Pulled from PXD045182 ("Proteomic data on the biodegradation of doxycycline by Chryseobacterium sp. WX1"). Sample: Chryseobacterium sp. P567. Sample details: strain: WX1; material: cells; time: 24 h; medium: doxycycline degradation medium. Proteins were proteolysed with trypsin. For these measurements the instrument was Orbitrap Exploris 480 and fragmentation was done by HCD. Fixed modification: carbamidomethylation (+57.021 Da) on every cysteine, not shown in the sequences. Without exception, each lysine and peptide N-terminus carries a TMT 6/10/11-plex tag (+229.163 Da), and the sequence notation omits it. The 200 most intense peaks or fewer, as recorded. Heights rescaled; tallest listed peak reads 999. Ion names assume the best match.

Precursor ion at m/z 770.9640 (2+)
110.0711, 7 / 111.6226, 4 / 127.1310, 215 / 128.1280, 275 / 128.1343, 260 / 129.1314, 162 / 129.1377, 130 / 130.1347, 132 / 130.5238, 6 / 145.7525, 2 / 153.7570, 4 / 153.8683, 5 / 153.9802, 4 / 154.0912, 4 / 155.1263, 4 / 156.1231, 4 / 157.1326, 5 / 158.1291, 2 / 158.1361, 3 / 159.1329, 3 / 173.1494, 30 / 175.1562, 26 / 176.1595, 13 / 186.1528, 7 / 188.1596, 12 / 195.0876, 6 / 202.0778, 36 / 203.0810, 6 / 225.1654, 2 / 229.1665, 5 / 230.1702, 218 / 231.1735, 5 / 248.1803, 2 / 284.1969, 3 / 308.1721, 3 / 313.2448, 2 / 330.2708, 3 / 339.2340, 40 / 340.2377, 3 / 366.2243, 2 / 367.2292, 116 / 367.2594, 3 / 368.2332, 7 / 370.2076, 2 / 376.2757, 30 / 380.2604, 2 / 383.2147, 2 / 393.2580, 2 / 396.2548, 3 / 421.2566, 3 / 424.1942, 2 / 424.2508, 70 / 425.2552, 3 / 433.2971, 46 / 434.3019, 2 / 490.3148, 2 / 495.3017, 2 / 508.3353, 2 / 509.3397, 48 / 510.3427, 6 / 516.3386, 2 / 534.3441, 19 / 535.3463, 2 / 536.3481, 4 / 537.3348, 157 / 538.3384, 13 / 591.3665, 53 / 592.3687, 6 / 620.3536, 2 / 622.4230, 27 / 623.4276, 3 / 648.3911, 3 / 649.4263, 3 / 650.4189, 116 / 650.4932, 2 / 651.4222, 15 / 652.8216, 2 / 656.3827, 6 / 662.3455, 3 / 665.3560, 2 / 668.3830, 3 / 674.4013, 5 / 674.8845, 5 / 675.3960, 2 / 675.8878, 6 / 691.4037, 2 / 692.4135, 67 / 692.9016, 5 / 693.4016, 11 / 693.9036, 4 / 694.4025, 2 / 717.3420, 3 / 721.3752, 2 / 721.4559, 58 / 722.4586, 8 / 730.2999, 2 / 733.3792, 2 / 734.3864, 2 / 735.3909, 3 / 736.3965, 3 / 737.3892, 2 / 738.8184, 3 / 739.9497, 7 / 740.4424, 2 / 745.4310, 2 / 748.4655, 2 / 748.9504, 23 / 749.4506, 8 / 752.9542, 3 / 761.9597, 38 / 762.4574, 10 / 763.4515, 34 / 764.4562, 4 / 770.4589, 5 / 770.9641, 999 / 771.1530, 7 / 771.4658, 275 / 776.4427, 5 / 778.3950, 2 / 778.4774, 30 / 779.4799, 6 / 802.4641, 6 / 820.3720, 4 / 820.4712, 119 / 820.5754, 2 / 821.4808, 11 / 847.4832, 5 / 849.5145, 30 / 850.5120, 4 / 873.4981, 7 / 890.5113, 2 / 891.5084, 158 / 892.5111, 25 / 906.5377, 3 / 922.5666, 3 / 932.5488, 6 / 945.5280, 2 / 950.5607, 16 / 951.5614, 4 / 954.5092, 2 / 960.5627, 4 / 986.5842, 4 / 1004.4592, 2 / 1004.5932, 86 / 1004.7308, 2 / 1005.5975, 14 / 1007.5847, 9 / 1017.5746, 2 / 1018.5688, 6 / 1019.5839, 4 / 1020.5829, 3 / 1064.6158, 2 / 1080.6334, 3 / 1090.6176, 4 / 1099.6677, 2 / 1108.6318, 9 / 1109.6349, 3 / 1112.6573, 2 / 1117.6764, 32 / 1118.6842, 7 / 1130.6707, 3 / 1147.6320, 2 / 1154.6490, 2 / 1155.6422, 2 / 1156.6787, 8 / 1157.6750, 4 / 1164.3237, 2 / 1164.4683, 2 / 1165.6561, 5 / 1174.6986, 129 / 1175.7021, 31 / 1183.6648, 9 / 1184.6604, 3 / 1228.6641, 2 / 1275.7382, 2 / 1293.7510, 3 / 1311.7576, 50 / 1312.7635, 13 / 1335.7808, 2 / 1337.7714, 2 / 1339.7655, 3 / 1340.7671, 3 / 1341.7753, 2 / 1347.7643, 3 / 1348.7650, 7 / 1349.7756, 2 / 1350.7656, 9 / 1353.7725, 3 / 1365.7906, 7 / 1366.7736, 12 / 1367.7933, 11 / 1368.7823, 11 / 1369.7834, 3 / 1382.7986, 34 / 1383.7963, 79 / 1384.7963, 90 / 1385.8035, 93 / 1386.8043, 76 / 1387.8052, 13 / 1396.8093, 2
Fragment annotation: 110.0711 = H immonium, 127.1310 = reporter, 128.1280 = reporter, 128.1343 = reporter, 129.1314 = reporter, 129.1377 = reporter, 130.1347 = reporter, 230.1702 = whole tag, 231.1735 = whole tag 13C, 284.1969 = int GLI, 339.2340 = a1, 340.2377 = a1 13C, 367.2292 = b1, 368.2332 = b1 13C, 376.2757 = y1, 396.2548 = a2, 424.2508 = b2, 425.2552 = b2 13C, 433.2971 = y2, 434.3019 = y2 13C, 509.3397 = a3, 510.3427 = a3 13C, 516.3386 = y3-18, 534.3441 = y3, 535.3463 = y3 13C, 537.3348 = b3, 538.3384 = b3 13C, 591.3665 = y4, 592.3687 = y4 13C, 622.4230 = a4, 623.4276 = a4 13C, 650.4189 = b4, 651.4222 = b4 13C, 674.4013 = y5-18, 692.4135 = y5, 721.4559 = b5, 722.4586 = b5 13C, 761.9597 = prec-18^2, 762.4574 = prec-18^2 13C, 763.4515 = y6, 764.4562 = y6 13C, 770.9641 = prec^2, 771.4658 = prec^2 13C, 778.4774 = b6, 779.4799 = b6 13C, 802.4641 = y7-18, 820.4712 = y7, 821.4808 = y7 13C, 849.5145 = b7, 850.5120 = b7 13C, 873.4981 = y8-18, 891.5084 = y8, 892.5111 = y8 13C, 922.5666 = a8, 932.5488 = b8-18, 950.5607 = b8, 951.5614 = b8 13C, 986.5842 = y9-18, 1004.5932 = y9, 1005.5975 = y9 13C, 1007.5847 = b9, 1080.6334 = a10, 1090.6176 = b10-18, 1099.6677 = y10-18, 1108.6318 = b10, 1109.6349 = b10 13C, 1117.6764 = y10, 1118.6842 = y10 13C, 1147.6320 = b11-18, 1156.6787 = y11-18, 1157.6750 = y11-18 13C, 1165.6561 = b11, 1174.6986 = y11, 1175.7021 = y11 13C
First choice: HGLIAGATGTGK, 99%
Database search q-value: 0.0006
Measured neutral mass: 1539.913 Da
Order not shown by the fragments: none